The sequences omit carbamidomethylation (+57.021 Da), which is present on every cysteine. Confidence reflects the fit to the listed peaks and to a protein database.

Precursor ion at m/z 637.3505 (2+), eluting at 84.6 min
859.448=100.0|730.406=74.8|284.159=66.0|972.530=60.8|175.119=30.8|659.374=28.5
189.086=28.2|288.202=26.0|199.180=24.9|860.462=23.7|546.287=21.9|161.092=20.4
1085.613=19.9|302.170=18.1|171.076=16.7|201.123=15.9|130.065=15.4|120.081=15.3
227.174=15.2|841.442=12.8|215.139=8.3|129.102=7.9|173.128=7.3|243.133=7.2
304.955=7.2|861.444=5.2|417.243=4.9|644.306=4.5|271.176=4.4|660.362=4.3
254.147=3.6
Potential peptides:
#1 TSLLEALEELR: firm, 99%
Modifications: none
Chemical formula: C55H96N14O20
Calculated mass: 1272.6925 Da
Precursor mass error: -4.8 ppm
Explained intensity: 88%
Backbone bonds with an ion: 9 of 10
Protein: Coiled-coil domain-containing protein 73 (Ccdc73, Q8CDM4)
Residues: 33-43
Protein's organism: Mus musculus
Explained peaks: [(161.09, "a2"), (171.08, "b2-H2O"), (173.13, "internal-SL-CO"), (175.12, "y1"), (189.09, "b2"), (199.18, "internal-LL-CO"), (201.12, "internal-SL"), (215.14, "internal-LE-CO"), (227.17, "internal-LL"), (243.13, "internal-LE"), (271.18, "y2-NH3"), (284.16, "b3-H2O"), (288.20, "y2"), (302.17, "b3"), (417.24, "y3"), (546.29, "y4"), (659.37, "y5"), (730.41, "y6"), (841.44, "y7-H2O"), (859.45, "y7"), (972.53, "y8"), (1085.61, "y9")]

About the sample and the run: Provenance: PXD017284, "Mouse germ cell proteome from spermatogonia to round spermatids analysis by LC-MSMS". Organism of origin: Mus musculus. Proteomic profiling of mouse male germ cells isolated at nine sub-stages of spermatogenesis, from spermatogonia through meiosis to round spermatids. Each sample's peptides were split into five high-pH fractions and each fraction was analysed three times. Sample details: material: male germ cells; fraction: fraction 2. The proteins had been digested by trypsin. The measurements used Q Exactive HF as the mass spectrometer and HCD for fragmentation.